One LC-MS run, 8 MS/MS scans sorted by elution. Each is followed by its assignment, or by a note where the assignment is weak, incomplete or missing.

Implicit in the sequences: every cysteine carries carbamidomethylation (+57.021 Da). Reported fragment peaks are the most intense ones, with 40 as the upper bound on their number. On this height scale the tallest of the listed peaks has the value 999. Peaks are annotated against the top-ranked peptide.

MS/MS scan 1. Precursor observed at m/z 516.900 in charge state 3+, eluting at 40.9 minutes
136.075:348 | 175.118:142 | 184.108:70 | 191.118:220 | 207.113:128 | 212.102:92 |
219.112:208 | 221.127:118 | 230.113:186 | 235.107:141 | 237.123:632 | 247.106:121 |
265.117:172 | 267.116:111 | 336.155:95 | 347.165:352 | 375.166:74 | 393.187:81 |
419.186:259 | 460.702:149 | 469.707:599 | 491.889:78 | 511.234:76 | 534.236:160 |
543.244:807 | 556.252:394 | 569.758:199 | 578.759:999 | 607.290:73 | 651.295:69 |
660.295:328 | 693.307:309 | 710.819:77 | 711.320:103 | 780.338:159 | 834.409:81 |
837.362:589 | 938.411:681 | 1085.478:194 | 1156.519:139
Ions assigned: [(136.075, "Y immonium"), (175.118, "y1"), (191.118, "AF-28 internal"), (207.113, "YA-28 internal"), (212.102, "b3-18"), (219.112, "AF internal"), (230.113, "b3"), (235.107, "YA internal"), (237.123, "TY-28 internal"), (247.106, "TY-18 internal"), (265.117, "TY internal"), (336.155, "ATY internal"), (347.165, "y4^2+"), (375.166, "b4-18"), (393.187, "y2"), (419.186, "y6^2+"), (460.702, "y7-18^2+"), (469.707, "y7^2+"), (511.234, "prec-17^3+"), (534.236, "y8-18^2+"), (543.244, "y8^2+"), (556.252, "y3"), (569.758, "b11-18^2+"), (578.759, "b11^2+"), (651.295, "y10-18^2+"), (660.295, "y10^2+"), (693.307, "y4"), (710.819, "y11^2+"), (711.320, "y11^2+ M+1"), (780.338, "y5"), (837.362, "y6"), (938.411, "y7"), (1085.478, "y8"), (1156.519, "b11")]
Top candidate: GATYAFTGSHYW(+31.99)R (probable)
Modifications: dioxidation on W12 | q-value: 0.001

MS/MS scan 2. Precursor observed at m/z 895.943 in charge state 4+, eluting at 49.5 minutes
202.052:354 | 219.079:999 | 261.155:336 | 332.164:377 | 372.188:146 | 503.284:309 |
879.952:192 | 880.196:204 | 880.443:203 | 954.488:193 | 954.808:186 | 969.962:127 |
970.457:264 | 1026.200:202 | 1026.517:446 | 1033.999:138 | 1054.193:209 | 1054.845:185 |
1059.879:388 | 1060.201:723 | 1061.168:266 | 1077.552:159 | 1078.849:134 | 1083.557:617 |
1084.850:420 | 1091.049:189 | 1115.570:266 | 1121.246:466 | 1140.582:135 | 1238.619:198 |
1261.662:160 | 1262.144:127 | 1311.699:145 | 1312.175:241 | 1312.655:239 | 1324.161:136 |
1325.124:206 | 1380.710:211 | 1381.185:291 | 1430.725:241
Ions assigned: [(219.079, "b2"), (261.155, "y2"), (332.164, "b3"), (372.188, "y3-18"), (503.284, "y4"), (969.962, "y17^2+"), (970.457, "b18-17^2+"), (1033.999, "y18^2+"), (1077.552, "y9-17"), (1083.557, "y29^3+"), (1121.246, "y30^3+"), (1238.619, "y11"), (1430.725, "y25^2+")]
Top candidate: AM(+15.99)IATSETHTELVIKEADRNDSGTYDLVLENK with an M+1 precursor (probable)
Modifications: oxidation on M2 | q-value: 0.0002

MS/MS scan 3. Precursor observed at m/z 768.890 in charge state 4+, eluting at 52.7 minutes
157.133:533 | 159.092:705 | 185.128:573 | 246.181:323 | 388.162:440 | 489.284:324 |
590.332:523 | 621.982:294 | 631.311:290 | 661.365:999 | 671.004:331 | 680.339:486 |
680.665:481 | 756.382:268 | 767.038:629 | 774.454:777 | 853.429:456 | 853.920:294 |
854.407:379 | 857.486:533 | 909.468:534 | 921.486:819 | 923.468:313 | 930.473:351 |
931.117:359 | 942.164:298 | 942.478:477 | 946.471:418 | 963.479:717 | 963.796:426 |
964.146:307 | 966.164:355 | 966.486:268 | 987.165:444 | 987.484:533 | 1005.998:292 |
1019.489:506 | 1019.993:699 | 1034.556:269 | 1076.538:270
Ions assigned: [(157.133, "a2"), (159.092, "W immonium"), (185.128, "b2"), (246.181, "y2"), (489.284, "y4"), (590.332, "y5"), (661.365, "y6"), (774.454, "y7"), (857.486, "y8-64"), (921.486, "y8"), (1019.489, "b17^2+"), (1019.993, "b17^2+ M+1"), (1034.556, "y9")]
Top candidate: IAVGIHHAHHHYHHGWFIM(+15.99)IATGWVK with an M+1 precursor (probable)
Modifications: oxidation on M19 | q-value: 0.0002

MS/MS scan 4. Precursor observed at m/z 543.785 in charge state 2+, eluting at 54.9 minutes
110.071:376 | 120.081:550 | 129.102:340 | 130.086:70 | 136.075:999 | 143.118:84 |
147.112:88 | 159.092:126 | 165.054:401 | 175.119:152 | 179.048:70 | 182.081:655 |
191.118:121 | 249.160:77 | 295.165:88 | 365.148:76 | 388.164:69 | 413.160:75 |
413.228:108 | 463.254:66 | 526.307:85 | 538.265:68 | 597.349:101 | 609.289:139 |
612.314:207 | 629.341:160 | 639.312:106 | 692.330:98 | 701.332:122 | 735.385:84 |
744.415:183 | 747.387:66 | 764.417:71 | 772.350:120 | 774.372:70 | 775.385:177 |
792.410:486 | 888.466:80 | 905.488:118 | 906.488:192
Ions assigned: [(136.075, "Y immonium"), (159.092, "W immonium"), (182.081, "y1"), (295.165, "y2"), (365.148, "SNY internal"), (388.164, "WSN internal"), (612.314, "b5-17"), (629.341, "b5"), (775.385, "b6-17"), (792.410, "b6"), (888.466, "b7-17"), (905.488, "b7")]
Top candidate: KLWSNYLY (likely)

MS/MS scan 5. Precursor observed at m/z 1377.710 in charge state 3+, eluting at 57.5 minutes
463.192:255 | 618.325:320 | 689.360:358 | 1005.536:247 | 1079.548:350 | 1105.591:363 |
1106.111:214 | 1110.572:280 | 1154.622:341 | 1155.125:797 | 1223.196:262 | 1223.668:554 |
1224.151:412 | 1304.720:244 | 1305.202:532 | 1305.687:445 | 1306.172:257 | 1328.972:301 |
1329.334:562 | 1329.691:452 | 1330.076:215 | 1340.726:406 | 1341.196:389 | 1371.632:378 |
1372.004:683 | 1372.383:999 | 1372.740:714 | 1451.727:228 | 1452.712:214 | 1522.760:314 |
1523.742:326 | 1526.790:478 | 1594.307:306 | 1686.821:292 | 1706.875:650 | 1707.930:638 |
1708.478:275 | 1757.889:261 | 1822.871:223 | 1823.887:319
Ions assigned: none made
Top candidate: unassigned

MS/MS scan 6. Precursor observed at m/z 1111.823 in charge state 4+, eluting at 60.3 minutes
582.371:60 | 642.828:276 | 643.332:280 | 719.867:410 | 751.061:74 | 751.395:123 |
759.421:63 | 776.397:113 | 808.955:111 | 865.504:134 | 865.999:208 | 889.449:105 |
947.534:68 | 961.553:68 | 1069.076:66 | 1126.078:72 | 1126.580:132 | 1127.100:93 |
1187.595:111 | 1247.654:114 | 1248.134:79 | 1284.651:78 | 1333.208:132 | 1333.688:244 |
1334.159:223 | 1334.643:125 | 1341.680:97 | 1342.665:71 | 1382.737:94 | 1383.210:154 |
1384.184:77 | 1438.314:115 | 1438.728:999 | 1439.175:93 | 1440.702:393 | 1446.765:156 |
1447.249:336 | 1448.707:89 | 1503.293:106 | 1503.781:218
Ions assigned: [(582.371, "b5"), (642.828, "y12^2+"), (643.332, "y12^2+ M+1"), (719.867, "y14^2+"), (751.395, "b19^3+"), (759.421, "b13^2+"), (776.397, "y7"), (808.955, "b14^2+"), (865.504, "b15^2+"), (865.999, "b15^2+ M+1"), (889.449, "b23^3+"), (961.553, "b8"), (1069.076, "b18^2+"), (1126.580, "b19^2+"), (1187.595, "y11"), (1247.654, "b21^2+"), (1284.651, "y12"), (1333.688, "b23^2+"), (1341.680, "y13"), (1383.210, "b24^2+"), (1438.728, "y14"), (1447.249, "b25^2+"), (1503.781, "b26^2+")]
Top candidate: RLQAIHLEGEKEIVIYQ(+0.98)DDLEGDVQIPGPPTNVQASEVSR (likely)

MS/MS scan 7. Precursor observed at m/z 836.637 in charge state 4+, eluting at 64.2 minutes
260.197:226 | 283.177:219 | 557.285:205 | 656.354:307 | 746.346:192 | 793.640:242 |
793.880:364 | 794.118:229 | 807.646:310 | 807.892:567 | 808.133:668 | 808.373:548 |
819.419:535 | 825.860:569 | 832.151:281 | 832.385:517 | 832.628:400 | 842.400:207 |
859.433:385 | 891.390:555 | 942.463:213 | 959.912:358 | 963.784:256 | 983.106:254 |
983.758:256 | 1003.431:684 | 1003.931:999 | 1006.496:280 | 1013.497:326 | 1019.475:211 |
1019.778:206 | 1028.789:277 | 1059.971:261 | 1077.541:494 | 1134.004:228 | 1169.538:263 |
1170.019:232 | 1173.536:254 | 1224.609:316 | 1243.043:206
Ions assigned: [(260.197, "y2"), (283.177, "PGK internal"), (557.285, "y4"), (656.354, "y5"), (746.346, "b7"), (819.419, "y6"), (825.860, "y14^2+"), (842.400, "b8-17"), (859.433, "b8"), (891.390, "y15^2+"), (959.912, "y16^2+"), (1003.431, "y17^2+"), (1003.931, "y17^2+ M+1"), (1006.496, "b9"), (1013.497, "y8"), (1059.971, "y18^2+"), (1077.541, "b10"), (1173.536, "y9"), (1224.609, "b11")]
Top candidate: DGPGKYQLFAFISHMGTSTMCGHYVCHIK with an M+1 precursor (confident)
Modifications: only the fixed ones | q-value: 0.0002

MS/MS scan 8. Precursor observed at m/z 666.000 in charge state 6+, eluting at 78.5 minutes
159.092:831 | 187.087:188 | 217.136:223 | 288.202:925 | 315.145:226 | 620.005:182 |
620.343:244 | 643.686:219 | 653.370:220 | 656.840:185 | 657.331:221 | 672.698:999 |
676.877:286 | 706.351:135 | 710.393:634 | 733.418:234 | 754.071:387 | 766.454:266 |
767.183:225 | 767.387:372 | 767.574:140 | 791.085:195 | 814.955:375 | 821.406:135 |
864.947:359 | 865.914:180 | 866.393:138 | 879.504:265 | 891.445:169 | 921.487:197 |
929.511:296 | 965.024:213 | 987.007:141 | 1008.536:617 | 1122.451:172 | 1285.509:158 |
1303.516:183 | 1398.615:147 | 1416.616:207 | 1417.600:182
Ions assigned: [(159.092, "W immonium"), (288.202, "y2"), (315.145, "WQ internal"), (620.005, "y15^3+"), (620.343, "y15^3+ M+1"), (643.686, "y16^3+"), (653.370, "y5"), (672.698, "y17^3+"), (676.877, "y11^2+"), (710.393, "y18^3+"), (733.418, "y12^2+"), (754.071, "y19^3+"), (766.454, "y6"), (814.955, "y13^2+"), (929.511, "y15^2+"), (965.024, "y16^2+"), (1008.536, "y17^2+"), (1122.451, "b10-18"), (1285.509, "b11-18"), (1303.516, "b11"), (1398.615, "b12-18"), (1416.616, "b12")]
Top candidate: ESYSESDVKDYLWQMLSATQYLHAQHILHLDLR with an M+1 precursor (probable)
Modifications: none | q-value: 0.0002

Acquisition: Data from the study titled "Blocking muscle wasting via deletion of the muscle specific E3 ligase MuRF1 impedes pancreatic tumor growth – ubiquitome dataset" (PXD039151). Taxon: Mus musculus. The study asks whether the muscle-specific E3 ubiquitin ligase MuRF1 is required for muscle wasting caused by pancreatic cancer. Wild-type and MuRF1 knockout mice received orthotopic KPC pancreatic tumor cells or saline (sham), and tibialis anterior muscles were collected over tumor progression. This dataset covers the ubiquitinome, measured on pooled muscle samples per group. Tibialis anterior muscles pooled per group (3-6 mice), proteins extracted and trypsin digested, diGly (K-ε-GG) peptides enriched with the PTMScan Ubiquitin Remnant Motif kit, LC-MS/MS on Orbitrap Fusion Lumos. Recorded for this sample: material: tibialis anterior muscle (pooled); extract: diGly (K-ε-GG) ubiquitin remnant peptide enrichment. Digestion of the proteins employed trypsin. These are HCD spectra acquired on Orbitrap Fusion Lumos.